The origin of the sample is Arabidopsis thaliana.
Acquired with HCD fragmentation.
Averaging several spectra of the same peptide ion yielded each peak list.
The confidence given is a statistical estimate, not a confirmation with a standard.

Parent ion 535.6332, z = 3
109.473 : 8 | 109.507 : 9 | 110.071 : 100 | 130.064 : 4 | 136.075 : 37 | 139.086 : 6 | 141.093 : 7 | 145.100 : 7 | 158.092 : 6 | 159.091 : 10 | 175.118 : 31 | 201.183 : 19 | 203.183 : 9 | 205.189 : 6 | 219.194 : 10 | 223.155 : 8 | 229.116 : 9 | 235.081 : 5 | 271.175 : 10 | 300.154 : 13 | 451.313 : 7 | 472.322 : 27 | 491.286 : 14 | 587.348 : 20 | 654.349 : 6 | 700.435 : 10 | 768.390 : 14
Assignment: [iTRAQ8plex]-WYNHIDALLR [99%]
PTMs: an iTRAQ 8-plex tag on the N-terminus
Molecular formula: C68[13C]7H113N20[15N]O18
Cleavages seen: 7 of 9
Taxon: Arabidopsis thaliana
Residues whose order the peaks leave open: A7-L9
What each peak is:
- 175.118: y1
- 472.322: y4
- 587.348: y5
- 700.435: y6
- 491.286: b1
- 654.349: b2
- 768.390: b3
- 158.092: y1-NH3
- 271.175: y2-NH3
- 229.116: int. ID
- 300.154: int. IDA
- 110.071: imm(H)
- 136.075: imm(Y)
- 159.091: imm(W)